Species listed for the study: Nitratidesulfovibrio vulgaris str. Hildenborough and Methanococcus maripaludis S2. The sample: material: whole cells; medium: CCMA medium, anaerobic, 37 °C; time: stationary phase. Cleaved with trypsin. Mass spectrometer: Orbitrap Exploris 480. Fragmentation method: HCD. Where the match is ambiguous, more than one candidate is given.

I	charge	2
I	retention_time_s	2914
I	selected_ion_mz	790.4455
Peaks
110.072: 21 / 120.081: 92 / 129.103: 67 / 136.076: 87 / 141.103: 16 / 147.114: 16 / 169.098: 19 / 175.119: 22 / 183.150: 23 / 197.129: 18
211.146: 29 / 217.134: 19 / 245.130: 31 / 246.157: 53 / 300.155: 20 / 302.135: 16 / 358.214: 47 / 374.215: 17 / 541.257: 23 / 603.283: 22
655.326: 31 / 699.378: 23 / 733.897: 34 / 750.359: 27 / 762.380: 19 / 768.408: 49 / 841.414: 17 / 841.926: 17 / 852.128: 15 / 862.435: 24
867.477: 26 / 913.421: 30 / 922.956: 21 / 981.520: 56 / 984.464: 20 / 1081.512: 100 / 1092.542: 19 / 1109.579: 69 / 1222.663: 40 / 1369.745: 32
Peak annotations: y1+ +R at 175.119, y2+ +A at 246.157, y5+ +FFD at 655.326, y6+ +I at 768.408, y7+ +V at 867.477, y8+ +N at 981.520, y9+ +Q at 1109.579, y10+ +I at 1222.663, y12++ +PF at 733.897, b2+ +LP at 211.146, b3+ +F at 358.214, a2+ at 183.150, PF-CO internal at 217.134, PF internal at 245.130, imm. F at 120.081
Interpretation: LPFIQNVIFFDAR 90%
Modifications: none | Chemical formula: C77H114N18O18 | Monoisotopic mass: 1578.8558 Da | Error: +13.0 ppm | Matched intensity: 47% | Backbone bonds with an ion: 10 of 12 | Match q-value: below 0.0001 | Protein match: Protein HflC (DVU_0683, Q72E95) | Residues: 53-65 | Observed mass: 1578.876 Da | Residues the ladder does not order: F9-D11
Probable co-eluting peptide: LKADAEAYLGETVTEAVITVPAYFNDAQR (4+), giving y3+ at 374.215, y5+ at 603.283, y6+ at 750.359, b8+ at 862.435, y7+ at 913.421, y8+ at 984.464, y9+ at 1081.512